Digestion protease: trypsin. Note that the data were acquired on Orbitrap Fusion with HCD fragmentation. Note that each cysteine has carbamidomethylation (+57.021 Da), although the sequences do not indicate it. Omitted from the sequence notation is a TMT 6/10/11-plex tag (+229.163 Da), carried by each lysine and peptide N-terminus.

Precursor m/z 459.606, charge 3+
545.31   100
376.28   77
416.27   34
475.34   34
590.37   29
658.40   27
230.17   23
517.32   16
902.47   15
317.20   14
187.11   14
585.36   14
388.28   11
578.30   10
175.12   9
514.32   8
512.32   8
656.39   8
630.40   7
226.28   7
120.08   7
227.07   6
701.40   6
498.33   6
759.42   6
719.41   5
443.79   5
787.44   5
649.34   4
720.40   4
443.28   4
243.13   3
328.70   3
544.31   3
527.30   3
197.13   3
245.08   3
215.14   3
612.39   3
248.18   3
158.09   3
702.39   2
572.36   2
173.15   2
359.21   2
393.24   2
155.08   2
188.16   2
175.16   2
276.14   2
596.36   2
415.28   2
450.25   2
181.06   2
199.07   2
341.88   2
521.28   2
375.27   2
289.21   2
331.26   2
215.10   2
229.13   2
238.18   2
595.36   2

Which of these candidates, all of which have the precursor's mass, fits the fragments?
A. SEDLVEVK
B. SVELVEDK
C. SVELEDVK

Option C.

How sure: 0.99
Annotation:
| m/z | ion |
|---|---|
| 545.31 | b3+ |
| 376.28 | y1+ |
| 416.27 | b2+ |
| 475.34 | y2+ |
| 590.37 | y3+ |
| 658.40 | b4+ |
| 230.17 | whole tag |
| 517.32 | a3+ |
| 902.47 | b6+ |
| 317.20 | b1+ |
| 187.11 | int(DV-CO) |
| 388.28 | a2+ |
| 630.40 | a4+ |
| 227.07 | int(ED-H2O) |
| 701.40 | y4-H2O+ |
| 719.41 | y4+ |
| 787.44 | b5+ |
| 243.13 | int(EL) |
| 527.30 | b3-H2O+ |
| 245.08 | int(ED) |
| 215.14 | int(EL-CO) |
| 702.39 | y4-NH3+ |
| 572.36 | y3-H2O+ |
| 289.21 | a1+ |
| 215.10 | int(DV) |
| 238.18 | y2++ |